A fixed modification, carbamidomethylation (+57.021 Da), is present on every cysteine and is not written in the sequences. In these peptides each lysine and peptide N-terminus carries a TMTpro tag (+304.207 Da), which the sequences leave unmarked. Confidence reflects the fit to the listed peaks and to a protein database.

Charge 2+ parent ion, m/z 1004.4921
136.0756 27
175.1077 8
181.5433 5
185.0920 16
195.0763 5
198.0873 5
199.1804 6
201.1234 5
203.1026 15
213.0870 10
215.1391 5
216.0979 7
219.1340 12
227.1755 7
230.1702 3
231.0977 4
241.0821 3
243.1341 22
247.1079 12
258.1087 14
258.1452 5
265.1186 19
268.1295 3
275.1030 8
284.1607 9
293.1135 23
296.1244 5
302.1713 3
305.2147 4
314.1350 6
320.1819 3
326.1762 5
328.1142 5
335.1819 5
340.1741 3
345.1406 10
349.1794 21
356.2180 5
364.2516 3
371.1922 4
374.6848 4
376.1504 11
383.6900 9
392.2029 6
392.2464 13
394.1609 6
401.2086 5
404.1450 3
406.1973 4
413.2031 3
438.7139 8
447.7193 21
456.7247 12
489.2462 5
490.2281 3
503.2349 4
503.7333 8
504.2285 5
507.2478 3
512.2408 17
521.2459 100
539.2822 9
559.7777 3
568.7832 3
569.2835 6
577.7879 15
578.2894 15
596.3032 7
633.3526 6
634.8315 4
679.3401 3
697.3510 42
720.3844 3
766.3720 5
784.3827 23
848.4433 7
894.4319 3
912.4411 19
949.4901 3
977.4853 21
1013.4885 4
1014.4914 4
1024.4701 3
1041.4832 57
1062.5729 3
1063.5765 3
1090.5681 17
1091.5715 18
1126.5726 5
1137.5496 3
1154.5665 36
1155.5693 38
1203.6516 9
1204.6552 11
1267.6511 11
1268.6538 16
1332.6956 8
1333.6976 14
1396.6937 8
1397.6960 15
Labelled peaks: 219.13: y2, 320.18: y3, 392.25: b1, 539.28: b2, 596.30: b3, 697.35: b4, 784.38: b5, 912.44: b6, 1041.48: b7, 1154.57: b8, 1267.65: b9, 1396.69: b10, 201.12: y2-H2O, 302.17: y3-H2O, 949.49: y8-H2O, 578.29: b3-H2O, 633.35: b4-CH4SO, 679.34: b4-H2O, 720.38: b5-CH4SO, 766.37: b5-H2O, 848.44: b6-CH4SO, 894.43: b6-H2O, 977.49: b7-CH4SO, 1090.57: b8-CH4SO, 1137.55: b8-NH3, 1203.65: b9-CH4SO, 1332.70: b10-CH4SO, 364.25: a1, 1013.49: a7, 1126.57: a8, 345.14: int(SQE), 356.22: int(ELL), 371.19: int(QEL), 376.15: int(YET-H2O), 394.16: int(YET), 406.20: int(LEY), 136.08: imm(Y), 305.21: tag ion, 1014.49: a7 isotope, 1091.57: b8-CH4SO isotope, 1155.57: b8 isotope, 1204.66: b9-CH4SO isotope, 1268.65: b9 isotope
Plausible peptides:
#1 SM[Oxidation]GTSQELLEYETTV (confidence 0.99)
Mods: oxidation on M2
Molecular formula: C79[13C]7H139N17[15N]2O33S
Calculated monoisotopic mass: 2006.9679 Da
Mass error: +0.9 ppm
Organism: Mus musculus
Precursor neutral mass: 2006.970 Da

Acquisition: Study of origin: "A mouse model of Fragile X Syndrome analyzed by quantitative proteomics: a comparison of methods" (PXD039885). The origin of the sample is Mus musculus. Experimental condition: material: cerebellum; tmt mix: wild type and Fmr1 knockout. The proteins were cleaved with trypsin. Acquisition details: instrument Orbitrap Eclipse, fragmentation HCD.